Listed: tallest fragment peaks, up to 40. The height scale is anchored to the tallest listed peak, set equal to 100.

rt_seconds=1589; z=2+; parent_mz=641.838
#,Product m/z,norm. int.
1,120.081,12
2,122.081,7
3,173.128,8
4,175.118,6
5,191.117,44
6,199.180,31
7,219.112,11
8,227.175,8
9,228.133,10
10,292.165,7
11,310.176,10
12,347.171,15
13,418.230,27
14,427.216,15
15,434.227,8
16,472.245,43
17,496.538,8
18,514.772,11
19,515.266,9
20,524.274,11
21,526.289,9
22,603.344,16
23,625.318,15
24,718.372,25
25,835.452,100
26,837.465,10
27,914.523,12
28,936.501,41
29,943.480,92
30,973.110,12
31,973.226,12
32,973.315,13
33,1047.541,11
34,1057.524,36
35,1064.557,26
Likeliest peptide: AFQTPITDVYK
Estimated confidence: high
Elemental formula: C60H91N13O18
Monoisotopic mass: 1281.6605 Da
Matched intensity: 48%
Backbone bonds with an ion: 6 of 10
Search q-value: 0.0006
Protein match: EF-hand domain-containing protein (SS50377_13902, V6LYM6)
What each peak is: 120.08 (imm. F) | 191.12 (a2) | 219.11 (b2) | 292.17 (y2-H2O) | 310.18 (y2) | 347.17 (b3) | 418.23 (y7²⁺) | 427.22 (internal PITD) | 524.27 (y4) | 526.29 (internal PITDV) | 625.32 (y5) | 835.45 (y7) | 936.50 (y8) | 1047.54 (y9-NH3) | 1064.56 (y9)
Another precursor seems to contribute: IINPQDLDSIR/2 at m/z 642.35, with 175.12 (y1) | 227.18 (b2) | 603.34 (y5) | 718.37 (y6) | 943.48 (y8) | 1057.52 (y9)

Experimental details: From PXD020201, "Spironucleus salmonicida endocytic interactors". The sample analysed here came from Spironucleus salmonicida. Recorded for this sample: extract: native anti-HA co-immunoprecipitation eluate. Peptides were generated by digestion with trypsin. Instrument | Orbitrap Fusion Lumos.